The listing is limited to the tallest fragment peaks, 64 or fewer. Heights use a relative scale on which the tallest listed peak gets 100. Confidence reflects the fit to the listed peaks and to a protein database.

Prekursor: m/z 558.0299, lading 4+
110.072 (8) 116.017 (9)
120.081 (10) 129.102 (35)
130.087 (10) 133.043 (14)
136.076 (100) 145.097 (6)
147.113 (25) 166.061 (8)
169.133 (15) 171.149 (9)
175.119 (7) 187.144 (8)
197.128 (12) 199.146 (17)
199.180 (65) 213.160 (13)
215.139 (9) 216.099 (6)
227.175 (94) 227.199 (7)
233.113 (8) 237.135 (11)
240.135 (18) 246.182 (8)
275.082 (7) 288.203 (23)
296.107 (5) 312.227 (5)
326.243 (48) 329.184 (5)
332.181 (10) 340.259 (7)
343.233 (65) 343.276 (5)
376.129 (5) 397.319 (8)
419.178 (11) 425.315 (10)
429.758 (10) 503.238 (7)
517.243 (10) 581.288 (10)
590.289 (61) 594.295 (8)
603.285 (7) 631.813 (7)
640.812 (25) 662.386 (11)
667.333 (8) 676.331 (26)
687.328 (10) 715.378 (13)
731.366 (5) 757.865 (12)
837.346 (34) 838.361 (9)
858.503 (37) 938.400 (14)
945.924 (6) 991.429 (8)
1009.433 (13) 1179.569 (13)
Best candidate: LLLTNC(+57.02)YATPSEDRHDPVK
Match probability: 99%
Modifications: carbamidomethylation on C6; Molecular formula: C96H153N27O32S; Precursor mass error: +0.4 ppm; Matched intensity: 60%; Species: Mus musculus; Observed mass: 2228.090 Da
Peak annotations: 110.072: imm. H; 129.102: y1-H2O; 130.087: y1-NH3; 133.043: imm. C(cam); 136.076: imm. Y; 147.113: y1; 169.133: internal PV-CO; 187.144: internal LT-CO; 197.128: internal PV; 199.180: a2; 215.139: internal LT; 216.099: internal TN; 227.175: b2; 246.182: y2; 275.082: internal NC(+57.02); 340.259: b3; 343.233: y3; 376.129: internal TNC(+57.02); 581.288: y10-H2O++; 590.289: y10++; 631.813: y11-H2O++; 640.812: y11++; 667.333: y12-H2O++; 676.331: y12++; 715.378: b6; 757.865: y13++; 1179.569: y10

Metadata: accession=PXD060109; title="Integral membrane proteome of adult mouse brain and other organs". The sample is from Mus musculus. The peptides result from digestion with trypsin.